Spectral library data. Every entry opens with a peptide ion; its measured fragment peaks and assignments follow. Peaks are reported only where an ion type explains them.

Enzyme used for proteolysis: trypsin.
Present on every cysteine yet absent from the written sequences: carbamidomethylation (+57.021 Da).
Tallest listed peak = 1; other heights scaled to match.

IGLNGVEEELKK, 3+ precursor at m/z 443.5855
143.118 / 1.000 <a2>
129.102 / 0.886 <y1-H2O>
171.113 / 0.569 <b2>
775.416 / 0.482 <y6>
102.055 / 0.402 <imm(E)>
147.113 / 0.334 <y1>
130.086 / 0.258 <y1-NH3>
646.380 / 0.228 <y5>
931.505 / 0.193 <y8>
275.208 / 0.098 <y2>
285.156 / 0.094 <int GLN>
757.414 / 0.093 <y6-H2O>
388.290 / 0.093 <y3>
874.489 / 0.083 <y7>
1028.537 / 0.073 <y9-NH3>
517.336 / 0.058 <y4>
Conf.: 0.99

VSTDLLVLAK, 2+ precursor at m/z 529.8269
86.096 / 1.000 <imm(L/I)>
159.113 / 0.950 <a2>
331.233 / 0.683 <y3>
187.108 / 0.630 <b2>
218.149 / 0.584 <y2>
147.113 / 0.530 <y1>
872.547 / 0.463 <y8>
84.081 / 0.459 <imm(K-NH3)>
129.102 / 0.424 <y1-H2O>
430.302 / 0.396 <y4>
959.575 / 0.389 <y9>
656.474 / 0.383 <y6>
771.501 / 0.375 <y7>
74.060 / 0.370 <imm(T)>
543.387 / 0.312 <y5>
130.086 / 0.232 <y1-NH3>
342.200 / 0.178 <int DLL>
443.250 / 0.174 <int TDLL>
330.166 / 0.171 <int TDL>
304.113 / 0.153 <int STD>
326.243 / 0.152 <int LLV>
270.144 / 0.141 <b3-H2O>
417.198 / 0.136 <int STDL>
312.156 / 0.122 <int TDL-H2O>
171.076 / 0.121 <int ST-H2O>
213.159 / 0.121 <int LV>
189.087 / 0.113 <int ST>
201.124 / 0.111 <y2-NH3>
169.097 / 0.071 <b2-H2O>
227.175 / 0.070 <int LL>
441.271 / 0.066 <int DLLV>
200.140 / 0.063 <y2-H2O>
229.118 / 0.059 <int DL>
217.082 / 0.058 <int TD>
286.104 / 0.053 <int STD-H2O>
516.267 / 0.053 <b5>
199.071 / 0.051 <int TD-H2O>
185.164 / 0.051 <int LV-CO>
Conf.: 0.99

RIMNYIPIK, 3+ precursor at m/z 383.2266
86.096 / 1.000 <imm(L/I)>
136.076 / 0.579 <imm(Y)>
183.149 / 0.404 <int IP-CO>
515.275 / 0.376 <b4>
357.249 / 0.321 <y3>
147.113 / 0.253 <y1>
84.081 / 0.225 <imm(K-NH3)>
650.343 / 0.210 <a5>
678.334 / 0.202 <b5>
129.102 / 0.159 <y1-H2O>
130.086 / 0.152 <y1-NH3>
211.144 / 0.127 <int IP>
87.055 / 0.116 <imm(N)>
104.053 / 0.105 <imm(M)>
260.197 / 0.098 <y2>
270.194 / 0.074 <b2>
401.231 / 0.046 <b3>
112.087 / 0.034 <imm(R-NH3)>
Conf.: 0.99